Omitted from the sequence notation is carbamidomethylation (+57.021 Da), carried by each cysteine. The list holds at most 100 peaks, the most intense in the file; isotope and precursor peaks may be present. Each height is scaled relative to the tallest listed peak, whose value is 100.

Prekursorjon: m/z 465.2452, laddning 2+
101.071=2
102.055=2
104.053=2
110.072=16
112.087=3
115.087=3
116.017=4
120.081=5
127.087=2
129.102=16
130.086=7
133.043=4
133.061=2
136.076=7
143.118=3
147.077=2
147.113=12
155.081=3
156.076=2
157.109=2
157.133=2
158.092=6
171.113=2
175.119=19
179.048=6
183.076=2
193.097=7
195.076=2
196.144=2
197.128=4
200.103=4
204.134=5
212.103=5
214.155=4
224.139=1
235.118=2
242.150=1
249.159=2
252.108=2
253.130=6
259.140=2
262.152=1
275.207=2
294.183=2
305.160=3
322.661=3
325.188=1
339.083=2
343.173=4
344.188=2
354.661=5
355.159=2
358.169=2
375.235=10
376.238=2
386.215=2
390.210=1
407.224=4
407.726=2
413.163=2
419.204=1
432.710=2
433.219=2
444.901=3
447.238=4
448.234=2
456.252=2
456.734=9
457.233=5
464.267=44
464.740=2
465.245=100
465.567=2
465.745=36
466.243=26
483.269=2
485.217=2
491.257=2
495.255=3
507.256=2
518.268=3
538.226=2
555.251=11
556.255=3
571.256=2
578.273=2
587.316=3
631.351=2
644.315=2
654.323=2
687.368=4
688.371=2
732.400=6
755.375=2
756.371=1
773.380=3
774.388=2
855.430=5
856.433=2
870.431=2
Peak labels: 175.119 = y1 +R, 375.235 = y3 +VT, 587.316 = y5 +PD, 773.380 = y7 +GE, 343.173 = b3 +RGE, 555.251 = b5 +PD, 654.323 = b6 +V, 755.375 = b7 +T, 157.109 = y1-H2O, 158.092 = y1-NH3, 259.140 = y2-NH3, 212.103 = b4-NH3 2+, 538.226 = b5-NH3, 456.734 = parent-NH3 2+, 465.245 = parent 2+, 102.055 = immonium E, 112.087 = immonium R-NH3, 376.238 = y3 isotope, 457.233 = parent-NH3 2+ isotope, 465.745 = parent 2+ isotope, 466.243 = parent 2+ 2nd isotope, 556.255 = b5 isotope, 774.388 = y7 isotope
Best match: RGEPDVTR (confident)
Modifications: none | Formula: C37H64N14O14 | Precursor mass error: +3.4 ppm | Explained intensity: 48% | Order taken from the database: G2-E3, P4-D5

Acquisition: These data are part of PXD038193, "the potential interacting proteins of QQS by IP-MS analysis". The sample is from Arabidopsis thaliana. Sample conditions: material: anthers; time: flower stage 12-15; genotype: QQS overexpression (35S:QQS-GFP); extract: anti-GFP immunoprecipitation. The digestion used trypsin. For these measurements the instrument was LTQ and fragmentation was done by HCD.